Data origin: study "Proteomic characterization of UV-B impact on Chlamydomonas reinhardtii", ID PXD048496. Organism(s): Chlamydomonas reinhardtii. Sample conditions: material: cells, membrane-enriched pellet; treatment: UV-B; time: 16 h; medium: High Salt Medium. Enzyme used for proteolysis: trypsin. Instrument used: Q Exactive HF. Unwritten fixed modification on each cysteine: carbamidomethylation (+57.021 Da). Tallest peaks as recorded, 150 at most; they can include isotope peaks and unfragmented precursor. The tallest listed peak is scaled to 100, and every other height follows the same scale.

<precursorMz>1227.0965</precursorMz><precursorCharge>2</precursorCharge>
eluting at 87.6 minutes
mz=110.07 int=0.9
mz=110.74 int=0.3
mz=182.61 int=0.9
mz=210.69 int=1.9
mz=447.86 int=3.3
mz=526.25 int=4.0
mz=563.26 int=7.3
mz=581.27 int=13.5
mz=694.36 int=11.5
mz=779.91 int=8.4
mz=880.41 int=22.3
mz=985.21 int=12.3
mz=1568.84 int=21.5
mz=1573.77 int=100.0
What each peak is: H immonium at 110.07, b5-H2O at 563.26, b5 at 581.27, b6 at 694.36, b8 at 880.41, y13 at 1573.77
First choice: (fo)-NLSTHLADPWSTTVWQNDLAR
Match probability: 0.35
Other candidates: something unlisted - 0.65
Observed mass: 2452.178 Da